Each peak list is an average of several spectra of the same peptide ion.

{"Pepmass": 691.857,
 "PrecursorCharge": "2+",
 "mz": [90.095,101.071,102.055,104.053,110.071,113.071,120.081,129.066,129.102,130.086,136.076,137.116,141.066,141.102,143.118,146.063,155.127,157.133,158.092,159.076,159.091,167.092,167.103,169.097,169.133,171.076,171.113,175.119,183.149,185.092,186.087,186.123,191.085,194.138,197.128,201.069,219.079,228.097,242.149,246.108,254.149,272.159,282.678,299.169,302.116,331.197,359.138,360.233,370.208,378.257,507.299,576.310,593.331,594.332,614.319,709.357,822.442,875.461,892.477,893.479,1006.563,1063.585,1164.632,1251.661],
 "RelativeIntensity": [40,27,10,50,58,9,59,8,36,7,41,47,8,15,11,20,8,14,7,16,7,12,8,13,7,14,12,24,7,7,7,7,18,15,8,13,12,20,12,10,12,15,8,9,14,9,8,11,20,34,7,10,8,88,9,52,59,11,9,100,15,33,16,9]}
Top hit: MSTGLALDSEGK[Label:13C(6)15N(2)]R[Label:13C(6)15N(4)]
Confidence: secure, 99%
Other candidates: none
Modifications: a heavy SILAC label on K12 and a heavy SILAC label on R13
Formula: C43[13C]12H97N11[15N]6O21S
Monoisotopic mass: 1381.6990 Da
Bonds covered: 10 of 12
Taxon: Escherichia coli
Order taken from the database: G11-R13
Ion assignments: [(378.26, "y3+"), (507.30, "y4+"), (594.33, "y5+"), (709.36, "y6+"), (822.44, "y7+"), (893.48, "y8+"), (1006.56, "y9+"), (1063.59, "y10+"), (1164.63, "y11+"), (1251.66, "y12+"), (219.08, "b2+"), (875.46, "y8-H2O+"), (201.07, "b2-H2O+"), (302.12, "b3-H2O+"), (359.14, "b4-H2O+"), (191.09, "a2+"), (141.07, "internal-TG-H2O"), (143.12, "internal-GL-CO"), (159.08, "internal-TG"), (171.11, "internal-GL"), (194.14, "internal-GK[Label:13C(6)15N(2)]"), (228.10, "internal-STG-H2O"), (242.15, "internal-GLA"), (246.11, "internal-STG"), (254.15, "internal-TGL-H2O"), (272.16, "internal-TGL"), (102.06, "imm(E)"), (104.05, "imm(M)")]

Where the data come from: Organism: Escherichia coli. The technique used to fragment the peptides was HCD.